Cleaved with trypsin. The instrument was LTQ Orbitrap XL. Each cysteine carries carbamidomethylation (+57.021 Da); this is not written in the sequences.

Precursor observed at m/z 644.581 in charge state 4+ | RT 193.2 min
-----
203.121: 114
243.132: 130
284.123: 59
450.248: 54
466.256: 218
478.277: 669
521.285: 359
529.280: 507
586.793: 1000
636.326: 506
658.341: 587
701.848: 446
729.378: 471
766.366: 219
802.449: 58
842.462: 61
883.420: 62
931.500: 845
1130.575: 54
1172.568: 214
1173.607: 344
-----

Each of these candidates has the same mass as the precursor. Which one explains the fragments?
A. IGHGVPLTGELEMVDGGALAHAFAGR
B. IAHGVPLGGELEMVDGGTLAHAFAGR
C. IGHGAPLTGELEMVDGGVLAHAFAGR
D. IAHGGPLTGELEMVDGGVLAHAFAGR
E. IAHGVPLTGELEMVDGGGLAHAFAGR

The peptide is IAHGVPLGGELEMVDGGTLAHAFAGR (B).

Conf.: very high
Fragment matches: internal EL (243.132); y4 (450.248); b10 2+ (466.256); b5 (478.277); y5 (521.285); y11 2+ (529.280); y12 2+ (586.793); y13 2+ (636.326); y6 (658.341); y14 2+ (701.848); y7 (729.378); y15 2+ (766.366); b9 (802.449); y8 (842.462); b10 (931.500); y12 (1172.568)